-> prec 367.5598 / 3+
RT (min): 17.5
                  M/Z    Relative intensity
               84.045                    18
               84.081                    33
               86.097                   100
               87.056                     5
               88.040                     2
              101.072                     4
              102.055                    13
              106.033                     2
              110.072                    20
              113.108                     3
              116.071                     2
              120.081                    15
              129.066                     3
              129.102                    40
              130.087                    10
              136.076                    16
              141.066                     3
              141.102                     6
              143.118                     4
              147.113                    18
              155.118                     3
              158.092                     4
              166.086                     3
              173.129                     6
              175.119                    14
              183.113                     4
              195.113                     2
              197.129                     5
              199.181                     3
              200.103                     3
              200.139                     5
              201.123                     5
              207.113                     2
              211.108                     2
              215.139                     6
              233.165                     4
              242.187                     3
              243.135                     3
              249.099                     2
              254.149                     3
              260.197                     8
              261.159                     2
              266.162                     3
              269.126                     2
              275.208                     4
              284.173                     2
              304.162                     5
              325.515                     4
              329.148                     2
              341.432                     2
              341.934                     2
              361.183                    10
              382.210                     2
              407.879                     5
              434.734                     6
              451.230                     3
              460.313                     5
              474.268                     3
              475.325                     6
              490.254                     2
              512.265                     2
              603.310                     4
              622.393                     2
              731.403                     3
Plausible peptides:
* LKAQEASLIK | 90%
PTMs: none; Calculated mass: 1099.6601 Da; Explained intensity: 52%; Bond coverage: 4 of 9; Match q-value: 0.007; Measured neutral mass: 1099.658 Da
Ion assignments: E-18 immonium at 84.045 | K-17 immonium at 84.081 | L/I immonium at 86.097 | Q immonium at 101.072 | E immonium at 102.055 | y1-18 at 129.102 | y1-17 at 130.087 | y1 at 147.113 | b2 at 242.187 | y2 at 260.197 | internal-AQE at 329.148 | y4 at 460.313

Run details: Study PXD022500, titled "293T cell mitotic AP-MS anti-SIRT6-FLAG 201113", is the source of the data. The analysed material came from Homo sapiens. The study asks how SIRT6 and the anaphase-promoting complex (APC/C) regulate each other during mitosis. HEK293T cells stably expressing FLAG-tagged SIRT6 or an empty vector were arrested in mitosis with paclitaxel, and anti-FLAG immunoprecipitates were analysed by affinity purification mass spectrometry to find SIRT6 interaction partners. Recorded for this sample: strain: HEK293T; material: cells; treatment: paclitaxel (mitotic arrest); time: mitosis; medium: DMEM with 10% fetal bovine serum; extract: anti-FLAG immunoprecipitation, in-gel digest. The proteins had been digested by trypsin. The peptide ions were fragmented by HCD; the mass spectrometer was Q Exactive HF.